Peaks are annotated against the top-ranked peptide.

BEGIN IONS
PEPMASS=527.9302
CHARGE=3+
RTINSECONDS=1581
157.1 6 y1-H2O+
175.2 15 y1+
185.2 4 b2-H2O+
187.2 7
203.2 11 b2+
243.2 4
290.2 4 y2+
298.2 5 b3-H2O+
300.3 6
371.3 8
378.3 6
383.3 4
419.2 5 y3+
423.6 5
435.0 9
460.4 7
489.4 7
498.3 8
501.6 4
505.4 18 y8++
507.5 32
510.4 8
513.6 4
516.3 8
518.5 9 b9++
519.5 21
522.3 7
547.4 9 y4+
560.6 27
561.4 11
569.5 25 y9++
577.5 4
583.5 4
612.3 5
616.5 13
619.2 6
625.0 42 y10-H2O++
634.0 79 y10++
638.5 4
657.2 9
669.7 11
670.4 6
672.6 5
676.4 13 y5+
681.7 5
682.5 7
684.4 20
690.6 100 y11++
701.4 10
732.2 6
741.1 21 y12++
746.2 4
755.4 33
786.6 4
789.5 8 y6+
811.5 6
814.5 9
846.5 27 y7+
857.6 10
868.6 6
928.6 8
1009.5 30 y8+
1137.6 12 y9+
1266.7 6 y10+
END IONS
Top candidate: TTIEQYGLEKEDR (99%)
Modifications: none
Elemental formula: C67H108N18O26
Theoretical neutral mass: 1580.7682 Da
Precursor mass error: +0.4 ppm
Explained intensity: 54%
Cleavages seen: 12 of 12

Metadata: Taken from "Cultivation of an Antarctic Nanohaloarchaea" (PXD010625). Experimental condition: run type: fraction series; organism: Candidatus Nanohaloarchaeum antarcticus with Halorubrum lacusprofundi (enrichment co-culture); material: cells (whole cell protein extract); extract: SDS-PAGE gel slice, in-gel trypsin digest; fraction: gel slice 52-95 kDa. Protein digestion was performed with trypsin. Instrument: Orbitrap Fusion Lumos. Fragments were measured at unit resolution, so match them within 0.5 m/z.